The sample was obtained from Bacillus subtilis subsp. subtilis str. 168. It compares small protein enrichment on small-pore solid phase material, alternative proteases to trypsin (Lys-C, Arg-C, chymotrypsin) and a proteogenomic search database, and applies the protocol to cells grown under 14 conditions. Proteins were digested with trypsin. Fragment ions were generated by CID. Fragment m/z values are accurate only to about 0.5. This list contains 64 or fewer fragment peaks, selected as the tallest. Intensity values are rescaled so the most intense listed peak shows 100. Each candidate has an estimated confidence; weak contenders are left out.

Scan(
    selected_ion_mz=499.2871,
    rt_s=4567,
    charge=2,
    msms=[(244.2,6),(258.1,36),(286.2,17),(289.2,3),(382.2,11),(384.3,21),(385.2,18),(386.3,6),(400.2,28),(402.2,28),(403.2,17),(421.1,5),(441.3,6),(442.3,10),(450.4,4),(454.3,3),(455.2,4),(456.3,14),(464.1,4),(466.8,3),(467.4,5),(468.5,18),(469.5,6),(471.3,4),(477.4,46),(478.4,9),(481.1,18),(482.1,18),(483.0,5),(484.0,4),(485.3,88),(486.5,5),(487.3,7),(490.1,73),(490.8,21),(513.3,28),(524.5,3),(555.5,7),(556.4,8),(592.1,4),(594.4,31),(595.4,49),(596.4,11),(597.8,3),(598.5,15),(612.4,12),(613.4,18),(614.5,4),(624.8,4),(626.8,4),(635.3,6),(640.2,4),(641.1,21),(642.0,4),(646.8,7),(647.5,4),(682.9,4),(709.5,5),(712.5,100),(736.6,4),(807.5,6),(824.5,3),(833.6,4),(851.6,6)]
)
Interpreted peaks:
  485.3 y_4
  598.5 y_5 +I
  712.5 y_6 +N
  286.2 b_2 +[+57.0215]-DL
  400.2 b_3 +N
  513.3 b_4 +I
  851.6 b_7 +PIQ
  807.5 y_7-H2O
  382.2 b_3-H2O
  833.6 b_7-H2O
  258.1 a_2
  490.1 precursor-H2O++
ID: [+57.0215]-DLNIPIQK, low
Measured neutral mass: 996.560 Da